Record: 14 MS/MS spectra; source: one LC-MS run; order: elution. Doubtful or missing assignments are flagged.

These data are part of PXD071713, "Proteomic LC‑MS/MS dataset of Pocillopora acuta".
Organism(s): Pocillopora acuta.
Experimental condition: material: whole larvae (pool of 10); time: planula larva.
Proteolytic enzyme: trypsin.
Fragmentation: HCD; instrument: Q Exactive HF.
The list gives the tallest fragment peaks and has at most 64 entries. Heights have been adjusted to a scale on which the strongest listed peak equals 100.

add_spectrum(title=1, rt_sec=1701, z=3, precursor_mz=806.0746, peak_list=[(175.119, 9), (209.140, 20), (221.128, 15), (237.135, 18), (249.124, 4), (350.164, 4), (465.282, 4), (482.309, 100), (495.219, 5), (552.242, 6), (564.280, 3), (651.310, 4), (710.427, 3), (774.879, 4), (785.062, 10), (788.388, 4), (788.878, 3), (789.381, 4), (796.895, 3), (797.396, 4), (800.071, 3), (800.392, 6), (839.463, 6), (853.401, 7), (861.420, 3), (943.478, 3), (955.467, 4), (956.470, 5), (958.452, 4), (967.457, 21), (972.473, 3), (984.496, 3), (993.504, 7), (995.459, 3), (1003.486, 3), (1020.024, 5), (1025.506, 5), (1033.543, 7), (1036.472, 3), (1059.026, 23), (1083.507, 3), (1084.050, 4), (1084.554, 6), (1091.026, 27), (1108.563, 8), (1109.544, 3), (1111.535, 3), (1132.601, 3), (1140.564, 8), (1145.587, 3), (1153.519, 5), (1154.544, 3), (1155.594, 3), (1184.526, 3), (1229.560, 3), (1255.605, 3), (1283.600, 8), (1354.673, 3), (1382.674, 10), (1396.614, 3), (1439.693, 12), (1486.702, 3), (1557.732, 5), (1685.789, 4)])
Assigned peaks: 482.309 (y4), 967.457 (b17^2), 221.128 (a2), 175.119 (y1), 853.401 (b15^2), 1033.543 (y9), 839.463 (y7), 1084.554 (y19^2 13C), 1020.024 (y18^2), 495.219 (int(HELD)), 249.124 (b2), 1084.050 (y19^2), 958.452 (b17-H2O^2), 465.282 (y4-NH3), 1132.601 (y10), 1083.507 (b9), 984.496 (y17^2), 800.071 (precursor-NH3^3), 710.427 (y6)
Rank 1: TFKANSDRYTVVGHELDPPIR picked at isotope +1
Match probability: 0.70
Next best: none of these (confidence 0.30)

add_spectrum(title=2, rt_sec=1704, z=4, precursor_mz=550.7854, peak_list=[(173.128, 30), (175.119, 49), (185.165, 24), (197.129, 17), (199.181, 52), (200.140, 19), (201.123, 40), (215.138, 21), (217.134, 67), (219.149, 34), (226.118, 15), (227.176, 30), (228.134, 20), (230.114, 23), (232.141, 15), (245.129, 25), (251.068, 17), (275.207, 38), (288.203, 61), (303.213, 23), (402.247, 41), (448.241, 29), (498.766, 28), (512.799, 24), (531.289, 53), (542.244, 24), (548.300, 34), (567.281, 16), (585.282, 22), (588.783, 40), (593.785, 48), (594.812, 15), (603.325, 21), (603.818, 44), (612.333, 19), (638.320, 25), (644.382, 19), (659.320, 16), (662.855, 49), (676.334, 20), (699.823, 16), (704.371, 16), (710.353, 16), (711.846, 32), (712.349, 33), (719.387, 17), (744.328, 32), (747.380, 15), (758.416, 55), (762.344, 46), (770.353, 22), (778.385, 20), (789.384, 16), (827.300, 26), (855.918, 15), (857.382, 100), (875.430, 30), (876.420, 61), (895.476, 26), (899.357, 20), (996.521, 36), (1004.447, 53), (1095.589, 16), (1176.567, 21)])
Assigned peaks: 758.416 (y7), 531.289 (y5), 662.855 (y12^2), 175.119 (y1), 762.344 (b7), 603.818 (y11-NH3^2), 402.247 (y4), 201.123 (int(SL)), 996.521 (y9), 548.300 (y10^2), 712.349 (b13-H2O^2), 744.328 (b7-H2O), 875.430 (b8), 173.128 (int(SL-CO)), 448.241 (y8^2), 498.766 (y9^2), 895.476 (y8), 230.114 (int(TQ)), 603.325 (y11-H2O^2), 215.138 (int(LT)), 778.385 (b14^2), 228.134 (int(QV)), 200.140 (b2), 612.333 (y11^2), 197.129 (int(LT-H2O)), 1095.589 (y10), 232.141 (y2)
Rank 1: KAVC[Carbamidomethyl]DTSLTQVTHNIEAVGR picked at isotope +1
Match probability: 0.99

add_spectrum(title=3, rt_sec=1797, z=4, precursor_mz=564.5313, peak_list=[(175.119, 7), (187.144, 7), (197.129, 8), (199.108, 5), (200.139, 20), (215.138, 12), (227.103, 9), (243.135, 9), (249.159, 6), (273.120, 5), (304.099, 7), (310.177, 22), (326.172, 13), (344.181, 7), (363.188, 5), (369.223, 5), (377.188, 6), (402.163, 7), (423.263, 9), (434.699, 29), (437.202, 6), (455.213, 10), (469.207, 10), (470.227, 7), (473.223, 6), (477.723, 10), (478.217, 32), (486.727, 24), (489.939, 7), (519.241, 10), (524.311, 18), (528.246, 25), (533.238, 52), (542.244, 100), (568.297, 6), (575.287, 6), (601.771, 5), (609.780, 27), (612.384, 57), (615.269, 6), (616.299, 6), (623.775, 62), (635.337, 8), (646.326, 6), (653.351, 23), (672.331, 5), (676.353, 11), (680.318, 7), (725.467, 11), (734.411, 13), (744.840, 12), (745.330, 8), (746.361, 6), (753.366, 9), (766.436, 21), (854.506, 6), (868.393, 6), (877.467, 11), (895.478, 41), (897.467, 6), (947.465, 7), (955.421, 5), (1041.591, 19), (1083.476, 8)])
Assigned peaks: 542.244 (b10^2), 623.775 (b11^2), 533.238 (b10-H2O^2), 895.478 (y7), 478.217 (b9^2), 434.699 (b8^2), 653.351 (y5), 310.177 (y2), 766.436 (y6), 524.311 (y4), 326.172 (int(IET-H2O)), 744.840 (b13^2), 215.138 (int(TL)), 877.467 (y7-H2O), 469.207 (b9-H2O^2), 423.263 (y3), 753.366 (b7), 243.135 (int(IE)), 1083.476 (b10), 635.337 (y5-H2O), 197.129 (int(TL-H2O)), 344.181 (int(IET)), 187.144 (int(TL-CO)), 680.318 (b12^2), 473.223 (int(EIET)), 868.393 (b8), 616.299 (b6), 377.188 (b7^2), 615.269 (b11-NH3^2), 955.421 (b9)
Rank 1: DRVGSTHDSQYIEIETLYK picked at isotope +1
Match probability: 0.99

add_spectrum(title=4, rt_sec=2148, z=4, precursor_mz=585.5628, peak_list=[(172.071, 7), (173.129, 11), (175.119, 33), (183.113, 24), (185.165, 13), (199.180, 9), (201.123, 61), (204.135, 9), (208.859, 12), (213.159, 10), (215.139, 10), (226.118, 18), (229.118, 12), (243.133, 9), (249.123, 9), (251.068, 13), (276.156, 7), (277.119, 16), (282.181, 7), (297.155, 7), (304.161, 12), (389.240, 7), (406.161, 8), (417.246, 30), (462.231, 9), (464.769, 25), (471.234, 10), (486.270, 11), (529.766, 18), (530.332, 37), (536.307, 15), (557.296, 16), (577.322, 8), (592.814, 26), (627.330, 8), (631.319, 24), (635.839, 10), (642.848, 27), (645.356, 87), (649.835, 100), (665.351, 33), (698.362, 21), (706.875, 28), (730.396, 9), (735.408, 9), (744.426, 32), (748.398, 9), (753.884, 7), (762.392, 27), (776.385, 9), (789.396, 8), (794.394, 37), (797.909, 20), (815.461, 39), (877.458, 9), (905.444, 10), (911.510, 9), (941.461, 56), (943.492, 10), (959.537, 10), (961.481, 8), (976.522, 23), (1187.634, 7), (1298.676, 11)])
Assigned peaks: 649.835 (b11^2), 645.356 (y5), 201.123 (int(EV-CO)), 815.461 (y7), 530.332 (y4), 175.119 (y1), 744.426 (y6), 417.246 (y3), 762.392 (b13^2), 592.814 (b10^2), 631.319 (b5), 976.522 (b8), 698.362 (b12^2), 797.909 (b14^2), 226.118 (int(PQ)), 557.296 (b9^2), 304.161 (y2), 229.118 (int(EV)), 1298.676 (b11), 215.139 (int(LE-CO)), 243.133 (int(LE)), 249.123 (int(FT)), 877.458 (b7), 789.396 (b14-NH3^2), 297.155 (int(PQA)), 753.884 (b13-NH3^2)
Rank 1: RPFTEVFVHANPQAVDLLER picked at isotope +1
Match probability: 0.99

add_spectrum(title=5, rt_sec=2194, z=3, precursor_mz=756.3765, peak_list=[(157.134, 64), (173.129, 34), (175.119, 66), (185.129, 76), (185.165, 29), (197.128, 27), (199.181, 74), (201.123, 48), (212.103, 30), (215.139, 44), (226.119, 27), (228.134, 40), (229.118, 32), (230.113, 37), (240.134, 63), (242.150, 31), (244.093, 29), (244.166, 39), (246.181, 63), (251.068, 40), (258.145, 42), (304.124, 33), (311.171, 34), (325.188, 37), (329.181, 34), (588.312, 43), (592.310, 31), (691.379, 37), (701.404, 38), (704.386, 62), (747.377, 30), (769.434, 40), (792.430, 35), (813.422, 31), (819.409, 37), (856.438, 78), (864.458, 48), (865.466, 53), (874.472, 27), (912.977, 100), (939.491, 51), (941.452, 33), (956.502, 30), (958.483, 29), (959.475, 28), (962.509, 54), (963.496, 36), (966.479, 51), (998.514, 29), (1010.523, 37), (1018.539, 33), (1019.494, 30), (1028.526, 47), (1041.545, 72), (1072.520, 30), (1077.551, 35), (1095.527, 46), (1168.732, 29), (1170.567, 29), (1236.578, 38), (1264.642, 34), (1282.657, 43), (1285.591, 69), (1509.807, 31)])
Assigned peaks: 246.181 (y2), 704.386 (y6), 966.479 (y8), 1095.527 (y9), 215.139 (a2), 819.409 (y7), 941.452 (b8-NH3), 1072.520 (b9), 958.483 (b8)
Rank 1: IEKEIESENVEFDPVMMVK picked at isotope +1
Match probability: 0.90

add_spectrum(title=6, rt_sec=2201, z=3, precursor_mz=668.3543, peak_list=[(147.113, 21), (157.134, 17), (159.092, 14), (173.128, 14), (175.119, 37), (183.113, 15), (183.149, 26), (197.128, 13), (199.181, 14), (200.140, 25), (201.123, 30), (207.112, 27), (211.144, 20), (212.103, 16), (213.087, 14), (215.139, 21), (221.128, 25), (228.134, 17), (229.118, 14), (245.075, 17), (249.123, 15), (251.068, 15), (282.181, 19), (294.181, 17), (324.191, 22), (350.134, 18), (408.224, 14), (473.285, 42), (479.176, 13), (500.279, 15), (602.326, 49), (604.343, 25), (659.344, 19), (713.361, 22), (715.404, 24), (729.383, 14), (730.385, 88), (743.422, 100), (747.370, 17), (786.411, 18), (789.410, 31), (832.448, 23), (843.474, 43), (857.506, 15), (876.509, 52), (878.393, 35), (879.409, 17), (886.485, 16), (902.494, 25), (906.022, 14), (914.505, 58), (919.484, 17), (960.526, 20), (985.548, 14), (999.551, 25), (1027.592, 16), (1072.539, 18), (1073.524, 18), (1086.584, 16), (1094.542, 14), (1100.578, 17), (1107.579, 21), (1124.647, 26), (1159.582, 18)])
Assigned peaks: 730.385 (y6), 914.505 (y8), 602.326 (y5), 843.474 (y7), 473.285 (y4), 175.119 (y1), 201.123 (a2), 1124.647 (y10), 713.361 (y6-NH3), 282.181 (int(PLA)), 1159.582 (b10), 747.370 (b6), 1027.592 (y9), 229.118 (b2)
Rank 1: IDKDFQMPLAIQEGLQR picked at isotope +1
Match probability: 0.99

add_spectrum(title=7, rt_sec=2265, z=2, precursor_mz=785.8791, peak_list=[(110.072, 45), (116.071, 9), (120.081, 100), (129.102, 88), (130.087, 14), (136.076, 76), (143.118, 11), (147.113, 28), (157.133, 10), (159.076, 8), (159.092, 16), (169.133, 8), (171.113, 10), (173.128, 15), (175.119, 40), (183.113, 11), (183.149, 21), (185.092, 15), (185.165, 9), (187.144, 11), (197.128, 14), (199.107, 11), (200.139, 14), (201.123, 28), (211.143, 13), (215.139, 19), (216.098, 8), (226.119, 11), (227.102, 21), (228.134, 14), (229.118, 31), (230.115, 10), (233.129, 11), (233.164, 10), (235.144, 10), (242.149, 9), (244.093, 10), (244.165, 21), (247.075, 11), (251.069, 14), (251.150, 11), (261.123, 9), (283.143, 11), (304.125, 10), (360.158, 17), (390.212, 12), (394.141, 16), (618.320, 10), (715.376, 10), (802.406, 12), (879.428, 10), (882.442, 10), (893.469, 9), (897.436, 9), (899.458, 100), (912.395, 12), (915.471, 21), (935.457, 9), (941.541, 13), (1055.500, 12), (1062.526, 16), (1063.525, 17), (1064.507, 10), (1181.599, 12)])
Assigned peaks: 899.458 (y8), 120.081 (F immonium), 136.076 (Y immonium), 175.119 (y1), 229.118 (b2), 201.123 (a2), 360.158 (b3), 1063.525 (y9 13C), 1062.526 (y9), 394.141 (int(DMF)), 390.212 (y3), 802.406 (y7), 618.320 (y5), 715.376 (y6), 1064.507 (b9)
Rank 1: IDMFYPSPLDNTR picked at isotope +2
Match probability: 0.99

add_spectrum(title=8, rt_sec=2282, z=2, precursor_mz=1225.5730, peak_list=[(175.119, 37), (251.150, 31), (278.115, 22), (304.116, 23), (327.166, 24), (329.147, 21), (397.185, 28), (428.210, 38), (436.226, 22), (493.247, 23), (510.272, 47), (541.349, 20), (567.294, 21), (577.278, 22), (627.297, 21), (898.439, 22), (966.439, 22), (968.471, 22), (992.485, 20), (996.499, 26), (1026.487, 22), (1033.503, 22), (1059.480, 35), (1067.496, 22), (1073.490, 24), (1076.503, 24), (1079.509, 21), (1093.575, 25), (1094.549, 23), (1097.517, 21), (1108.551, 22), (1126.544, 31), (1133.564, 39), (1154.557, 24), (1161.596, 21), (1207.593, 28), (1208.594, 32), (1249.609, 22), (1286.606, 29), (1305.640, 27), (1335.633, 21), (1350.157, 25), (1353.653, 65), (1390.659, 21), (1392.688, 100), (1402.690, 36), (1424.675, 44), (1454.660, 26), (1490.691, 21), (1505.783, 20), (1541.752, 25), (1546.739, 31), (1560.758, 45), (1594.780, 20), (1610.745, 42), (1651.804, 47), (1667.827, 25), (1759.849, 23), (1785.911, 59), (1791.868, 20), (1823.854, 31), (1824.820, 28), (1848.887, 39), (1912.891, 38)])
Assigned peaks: 1353.653 (y14), 1651.804 (y18), 1424.675 (y15), 1610.745 (b17), 1848.887 (y21-CH4SO), 1133.564 (y12), 1912.891 (y21), 1823.854 (b20), 1546.739 (b17-CH4SO), 1454.660 (b15), 996.499 (y11), 1076.503 (b24-H2O^2), 1759.849 (b20-CH4SO), 577.278 (b6-H2O), 278.115 (int(GYG)), 1026.487 (b11), 1079.509 (b12-H2O), 1097.517 (b12), 1390.659 (b15-CH4SO), 627.297 (y6), 1335.633 (y14-H2O), 1791.868 (y20-CH4SO), 1594.780 (y17)
Rank 1: LGYGFGGM[Oxidation]GGLAGYHGVGGVTGTSVY
Match probability: 0.90

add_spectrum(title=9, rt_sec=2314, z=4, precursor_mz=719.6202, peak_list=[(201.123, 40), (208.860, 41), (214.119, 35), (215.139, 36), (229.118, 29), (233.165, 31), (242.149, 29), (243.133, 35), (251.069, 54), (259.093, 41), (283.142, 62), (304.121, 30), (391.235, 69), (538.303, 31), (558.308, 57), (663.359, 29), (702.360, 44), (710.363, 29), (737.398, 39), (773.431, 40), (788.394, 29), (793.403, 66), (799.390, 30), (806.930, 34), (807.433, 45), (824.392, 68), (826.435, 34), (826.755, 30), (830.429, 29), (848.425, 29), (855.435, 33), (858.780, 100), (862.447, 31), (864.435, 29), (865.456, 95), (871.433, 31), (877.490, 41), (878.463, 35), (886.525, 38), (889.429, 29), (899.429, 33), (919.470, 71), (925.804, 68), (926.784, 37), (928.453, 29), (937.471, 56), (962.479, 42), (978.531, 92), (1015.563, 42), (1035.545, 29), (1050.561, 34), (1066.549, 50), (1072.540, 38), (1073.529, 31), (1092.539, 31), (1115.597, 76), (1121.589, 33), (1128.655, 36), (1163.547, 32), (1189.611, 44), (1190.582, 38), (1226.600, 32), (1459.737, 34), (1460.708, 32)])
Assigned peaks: 858.780 (y22^3), 865.456 (y7), 978.531 (y8), 1115.597 (y9), 391.235 (y3), 925.804 (y25^3), 793.403 (y20^3), 283.142 (b4-H2O), 558.308 (y9^2), 807.433 (y14^2 13C), 1189.611 (y20^2), 737.398 (y6), 1072.540 (y18^2), 214.119 (b3), 806.930 (y14^2), 826.435 (y21^3), 855.435 (y15-H2O^2), 1460.708 (b14), 538.303 (y4), 871.433 (b17-H2O^2), 242.149 (int(IQ)), 864.435 (y15^2), 848.425 (y7-NH3)
Rank 1: VGGSPVSFPYRDPTEAVHIQAQFPFK picked at isotope +1
Match probability: 0.99

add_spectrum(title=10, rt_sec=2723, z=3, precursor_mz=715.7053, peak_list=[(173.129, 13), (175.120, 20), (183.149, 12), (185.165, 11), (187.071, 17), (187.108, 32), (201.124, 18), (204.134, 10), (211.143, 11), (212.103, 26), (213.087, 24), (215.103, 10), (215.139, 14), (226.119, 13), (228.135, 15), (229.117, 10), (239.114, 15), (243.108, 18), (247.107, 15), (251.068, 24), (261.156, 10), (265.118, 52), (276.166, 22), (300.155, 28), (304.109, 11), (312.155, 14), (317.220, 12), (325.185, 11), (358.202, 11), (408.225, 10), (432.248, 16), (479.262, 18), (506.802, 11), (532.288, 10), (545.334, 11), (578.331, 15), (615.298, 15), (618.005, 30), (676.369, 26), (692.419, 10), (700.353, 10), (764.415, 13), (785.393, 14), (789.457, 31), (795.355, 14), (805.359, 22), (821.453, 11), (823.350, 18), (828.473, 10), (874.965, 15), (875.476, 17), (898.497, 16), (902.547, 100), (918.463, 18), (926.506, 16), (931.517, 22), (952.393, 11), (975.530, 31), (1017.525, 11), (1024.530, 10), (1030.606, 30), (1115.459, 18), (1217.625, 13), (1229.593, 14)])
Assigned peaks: 265.118 (a2), 618.005 (y16^3), 479.262 (y4), 926.506 (y16^2), 578.331 (y5), 764.415 (y13^2), 358.202 (y6^2), 261.156 (y2), 408.225 (y3), 828.473 (y7)
Rank 1: EYPNIKDVDELLHVAFNK picked at isotope +1
Match probability: 0.90

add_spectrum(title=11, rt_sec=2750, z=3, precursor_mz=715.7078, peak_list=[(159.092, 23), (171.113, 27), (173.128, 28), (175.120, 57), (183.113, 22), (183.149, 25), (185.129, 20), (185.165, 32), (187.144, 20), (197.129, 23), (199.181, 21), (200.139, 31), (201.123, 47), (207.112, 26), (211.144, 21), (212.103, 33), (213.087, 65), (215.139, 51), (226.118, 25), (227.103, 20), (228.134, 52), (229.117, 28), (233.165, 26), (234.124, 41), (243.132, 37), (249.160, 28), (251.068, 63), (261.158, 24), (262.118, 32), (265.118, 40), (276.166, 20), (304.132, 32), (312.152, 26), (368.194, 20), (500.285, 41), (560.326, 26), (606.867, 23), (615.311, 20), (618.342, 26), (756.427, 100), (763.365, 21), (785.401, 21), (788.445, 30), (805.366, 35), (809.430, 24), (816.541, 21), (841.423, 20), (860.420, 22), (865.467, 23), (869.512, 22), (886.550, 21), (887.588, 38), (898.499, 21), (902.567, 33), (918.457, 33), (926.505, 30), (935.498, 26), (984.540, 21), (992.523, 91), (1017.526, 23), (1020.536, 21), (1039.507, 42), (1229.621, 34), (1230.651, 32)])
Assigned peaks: 992.523 (y8), 1039.507 (b9), 918.457 (y7-NH3), 788.445 (y6), 249.160 (a2), 560.326 (y4), 935.498 (y7), 159.092 (W immonium)
Rank 1: LYKYDDIGAIGFDLWQVK picked at isotope +1
Match probability: 0.70
Next best: none of these (confidence 0.30)

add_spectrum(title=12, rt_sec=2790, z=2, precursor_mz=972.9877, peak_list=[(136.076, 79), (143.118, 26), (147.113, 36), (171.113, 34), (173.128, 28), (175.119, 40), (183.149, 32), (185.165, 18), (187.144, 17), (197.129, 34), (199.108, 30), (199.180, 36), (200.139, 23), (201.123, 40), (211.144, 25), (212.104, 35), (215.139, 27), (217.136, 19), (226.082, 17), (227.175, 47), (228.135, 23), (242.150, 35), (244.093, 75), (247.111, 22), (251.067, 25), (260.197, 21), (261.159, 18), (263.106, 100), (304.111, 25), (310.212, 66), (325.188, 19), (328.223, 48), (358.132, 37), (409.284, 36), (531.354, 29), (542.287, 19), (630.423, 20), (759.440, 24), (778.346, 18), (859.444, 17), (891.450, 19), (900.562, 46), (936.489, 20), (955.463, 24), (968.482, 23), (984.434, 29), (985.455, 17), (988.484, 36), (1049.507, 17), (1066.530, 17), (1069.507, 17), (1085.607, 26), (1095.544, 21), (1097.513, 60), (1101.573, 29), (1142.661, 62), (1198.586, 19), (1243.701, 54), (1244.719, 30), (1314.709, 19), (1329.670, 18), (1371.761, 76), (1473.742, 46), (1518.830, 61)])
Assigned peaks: 244.093 (b2), 1473.742 (y13), 358.132 (b3), 147.113 (y1), 1101.573 (y9), 542.287 (y9-H2O^2), 1329.670 (y11), 226.082 (b2-H2O)
Rank 1: NENLGSDLNEVEQLLEK picked at isotope +1
Match probability: 0.70
Next best: none of these (confidence 0.30)

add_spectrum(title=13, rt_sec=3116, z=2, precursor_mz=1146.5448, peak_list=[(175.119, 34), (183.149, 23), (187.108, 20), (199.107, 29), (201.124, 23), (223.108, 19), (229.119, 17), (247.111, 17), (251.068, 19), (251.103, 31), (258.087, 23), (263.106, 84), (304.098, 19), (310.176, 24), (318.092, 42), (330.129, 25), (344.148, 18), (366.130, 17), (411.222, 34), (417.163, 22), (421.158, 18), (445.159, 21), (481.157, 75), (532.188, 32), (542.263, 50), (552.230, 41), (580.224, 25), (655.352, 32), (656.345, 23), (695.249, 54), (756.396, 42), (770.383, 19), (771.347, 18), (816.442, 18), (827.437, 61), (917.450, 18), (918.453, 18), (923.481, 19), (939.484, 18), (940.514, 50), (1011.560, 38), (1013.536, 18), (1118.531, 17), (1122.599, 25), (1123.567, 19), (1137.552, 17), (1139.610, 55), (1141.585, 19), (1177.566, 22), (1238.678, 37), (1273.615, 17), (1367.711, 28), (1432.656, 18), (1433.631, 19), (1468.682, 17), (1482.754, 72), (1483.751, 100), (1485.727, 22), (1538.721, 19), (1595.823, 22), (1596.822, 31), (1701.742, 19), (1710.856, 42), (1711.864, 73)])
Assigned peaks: 1483.751 (y13 13C), 481.157 (b4), 1711.864 (y15 13C), 1482.754 (y13), 827.437 (y7), 1139.610 (y10), 695.249 (b6), 542.263 (y4), 940.514 (y8), 756.396 (y6), 1710.856 (y15), 318.092 (int(SDD)), 552.230 (a5), 1011.560 (y9), 1238.678 (y11), 411.222 (y3), 655.352 (y5), 1596.822 (y14 13C), 251.103 (b2), 1367.711 (y12), 1122.599 (y10-NH3), 330.129 (int(DDV)), 580.224 (b5), 310.176 (y2), 201.124 (int(DI-CO)), 1595.823 (y14), 417.163 (int(SDDV)), 445.159 (int(DDVD)), 923.481 (y8-NH3), 223.108 (a2), 229.119 (int(DI)), 366.130 (b3)
Rank 1: YSDDVDIDEVQALATLMTYK picked at isotope +2
Match probability: 0.99

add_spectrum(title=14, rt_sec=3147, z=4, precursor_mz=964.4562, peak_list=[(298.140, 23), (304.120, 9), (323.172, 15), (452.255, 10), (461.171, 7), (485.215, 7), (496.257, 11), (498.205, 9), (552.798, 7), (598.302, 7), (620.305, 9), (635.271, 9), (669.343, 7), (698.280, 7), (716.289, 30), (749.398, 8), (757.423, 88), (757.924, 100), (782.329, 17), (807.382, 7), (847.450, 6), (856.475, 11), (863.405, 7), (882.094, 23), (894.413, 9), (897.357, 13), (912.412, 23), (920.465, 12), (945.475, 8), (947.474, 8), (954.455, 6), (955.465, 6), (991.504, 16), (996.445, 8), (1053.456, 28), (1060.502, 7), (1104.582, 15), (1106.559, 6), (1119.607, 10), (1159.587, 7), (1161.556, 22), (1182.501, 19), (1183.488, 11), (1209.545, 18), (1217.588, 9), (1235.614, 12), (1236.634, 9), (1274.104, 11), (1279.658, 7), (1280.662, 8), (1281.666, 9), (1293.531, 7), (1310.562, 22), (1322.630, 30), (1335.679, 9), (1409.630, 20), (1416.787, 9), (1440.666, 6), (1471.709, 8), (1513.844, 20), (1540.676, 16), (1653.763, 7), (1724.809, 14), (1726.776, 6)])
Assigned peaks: 716.289 (b7), 1322.630 (y22^2), 1053.456 (y8), 882.094 (y22^3), 298.140 (int(PEA)), 912.412 (b9), 1310.562 (y10), 1161.556 (y19^2), 1409.630 (y11), 1182.501 (y9), 1209.545 (b12), 782.329 (y5), 1540.676 (y12), 323.172 (int(PPQ)), 1724.809 (y14), 897.357 (y6), 1274.104 (y21^2), 620.305 (int(PEAPPQ)), 635.271 (y4), 498.205 (y3), 894.413 (b9-H2O), 996.445 (y7), 698.280 (b7-H2O), 1293.531 (y10-NH3), 1653.763 (y13), 669.343 (int(PNC[Carbamidomethyl]LIA)), 485.215 (int(PNC[Carbamidomethyl]L)), 461.171 (b4), 598.302 (int(PNC[Carbamidomethyl]LI))
Rank 1: MDVDPSAPVPEAPPQPNC[Carbamidomethyl]LIALMVQEGVDFHC[Carbamidomethyl]YR picked at isotope +2
Match probability: 0.99